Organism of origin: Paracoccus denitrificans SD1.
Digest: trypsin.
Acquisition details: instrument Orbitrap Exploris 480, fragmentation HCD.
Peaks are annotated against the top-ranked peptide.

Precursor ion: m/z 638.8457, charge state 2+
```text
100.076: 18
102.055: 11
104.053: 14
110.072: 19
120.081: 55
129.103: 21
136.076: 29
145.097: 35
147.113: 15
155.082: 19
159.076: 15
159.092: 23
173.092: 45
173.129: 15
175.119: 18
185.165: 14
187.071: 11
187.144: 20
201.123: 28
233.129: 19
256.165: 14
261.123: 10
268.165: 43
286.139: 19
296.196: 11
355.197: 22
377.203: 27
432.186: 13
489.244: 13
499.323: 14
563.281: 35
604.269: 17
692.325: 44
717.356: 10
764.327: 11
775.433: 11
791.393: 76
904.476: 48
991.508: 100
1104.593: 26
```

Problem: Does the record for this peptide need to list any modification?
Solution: No modification to report.

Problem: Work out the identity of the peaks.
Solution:
mz,ion
147.113,y1 +K
377.203,y3 +TE
563.281,y4 +W
692.325,y5 +E
791.393,y6 +V
904.476,y7 +L
991.508,y8 +S
1104.593,y9 +L
173.092,b2 +AT
129.103,y1-H2O
155.082,b2-H2O
268.165,b3-H2O
355.197,b4-H2O
145.097,a2
173.129,int(LS-CO)
201.123,int(LS)
102.055,imm. E
159.092,imm. W

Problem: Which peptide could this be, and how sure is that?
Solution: ATLSLVEWTEK
Assignment confidence: 90%